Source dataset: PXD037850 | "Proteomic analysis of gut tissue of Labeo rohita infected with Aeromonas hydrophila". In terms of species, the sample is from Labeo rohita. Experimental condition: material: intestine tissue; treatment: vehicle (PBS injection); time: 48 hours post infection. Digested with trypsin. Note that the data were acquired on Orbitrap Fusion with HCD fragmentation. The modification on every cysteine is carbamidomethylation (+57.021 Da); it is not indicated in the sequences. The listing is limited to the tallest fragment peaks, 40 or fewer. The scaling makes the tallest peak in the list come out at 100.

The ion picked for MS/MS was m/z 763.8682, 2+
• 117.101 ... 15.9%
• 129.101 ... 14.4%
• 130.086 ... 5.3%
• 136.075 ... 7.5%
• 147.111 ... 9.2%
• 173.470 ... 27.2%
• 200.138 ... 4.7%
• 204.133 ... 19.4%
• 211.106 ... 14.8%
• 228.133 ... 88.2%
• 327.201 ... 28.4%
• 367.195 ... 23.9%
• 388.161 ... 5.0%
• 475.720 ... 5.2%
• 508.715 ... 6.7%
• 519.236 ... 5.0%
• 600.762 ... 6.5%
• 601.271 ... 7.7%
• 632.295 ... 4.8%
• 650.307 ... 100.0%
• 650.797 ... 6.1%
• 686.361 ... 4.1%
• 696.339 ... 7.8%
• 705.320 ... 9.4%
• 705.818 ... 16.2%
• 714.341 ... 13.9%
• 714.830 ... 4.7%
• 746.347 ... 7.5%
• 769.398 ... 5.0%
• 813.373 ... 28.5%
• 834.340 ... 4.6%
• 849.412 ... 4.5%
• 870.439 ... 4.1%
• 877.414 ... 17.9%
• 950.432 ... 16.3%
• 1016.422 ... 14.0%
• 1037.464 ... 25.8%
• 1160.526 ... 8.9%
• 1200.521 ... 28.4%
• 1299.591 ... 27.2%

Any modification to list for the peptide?
No, there is none to report.

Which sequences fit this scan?
VQVYSHYPGEYGK 99%

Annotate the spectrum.
y1 at 147.111, y2 at 204.133, y3 at 367.195, y6 at 650.307, y7 at 813.373, y8 at 950.432, y8(2+) at 475.720, y9 at 1037.464, y9(2+) at 519.236, y10 at 1200.521, y10(2+) at 600.762, y11 at 1299.591, b2 at 228.133, b3 at 327.201, b7 at 877.414, b10 at 1160.526, y1-H2O at 129.101, y1-NH3 at 130.086, y6-H2O at 632.295, y12-H2O(2+) at 705.320, y12-NH3(2+) at 705.818, b2-NH3 at 211.106, b6-H2O at 696.339, a2 at 200.138, int(YSH) at 388.161, immonium Y at 136.075

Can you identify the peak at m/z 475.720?
The peak at m/z 475.720 is the ion y8(2+), which here means the last 8 residues (HYPGEYGK), charge 2+.

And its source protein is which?
Beta-2-microglobulin (ROHU_025598, A0A498MRT9), residues 288 to 300.

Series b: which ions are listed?
b2, b3, b7 and b10.